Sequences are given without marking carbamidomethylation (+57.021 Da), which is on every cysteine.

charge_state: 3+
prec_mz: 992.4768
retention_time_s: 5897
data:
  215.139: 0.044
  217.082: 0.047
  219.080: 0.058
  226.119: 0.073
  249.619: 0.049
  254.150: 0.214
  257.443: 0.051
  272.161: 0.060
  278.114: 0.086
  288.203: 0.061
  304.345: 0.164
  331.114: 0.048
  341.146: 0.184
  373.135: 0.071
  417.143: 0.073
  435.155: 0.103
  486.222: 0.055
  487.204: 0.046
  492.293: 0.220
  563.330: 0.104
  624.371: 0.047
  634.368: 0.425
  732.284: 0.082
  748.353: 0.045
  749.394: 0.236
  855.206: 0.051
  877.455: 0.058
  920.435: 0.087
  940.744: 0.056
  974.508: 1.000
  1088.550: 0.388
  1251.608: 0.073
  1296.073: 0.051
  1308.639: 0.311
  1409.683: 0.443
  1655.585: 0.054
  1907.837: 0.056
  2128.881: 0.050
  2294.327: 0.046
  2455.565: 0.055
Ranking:
1. ASLYNEELVSMDTITGYNPQDAAGFIR, 99%
PTMs: none | Precursor mass error: +2.3 ppm | Bond coverage: 13 of 26 | Order taken from the database: A1-L3, Y4-L8, V9-I14, G24-F25, I26-R27
Peak annotations:
288.20: y2 +IR
492.29: y4 +GF
563.33: y5 +A
634.37: y6 +A
749.39: y7 +D
877.46: y8 +Q
974.51: y9 +P
1088.55: y10 +N
1251.61: y11 +Y
1308.64: y12 +G
1409.68: y13 +T
272.16: b3 +ASL
920.44: b8
254.15: b3-H2O
215.14: internal TI
217.08: internal DT
219.08: internal SM
226.12: internal PQ
278.11: internal YN
341.15: internal PQD
373.14: internal NEE
435.16: internal SMDT
486.22: internal NEEL

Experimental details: Enzyme: trypsin. The mass spectrometer was Q Exactive.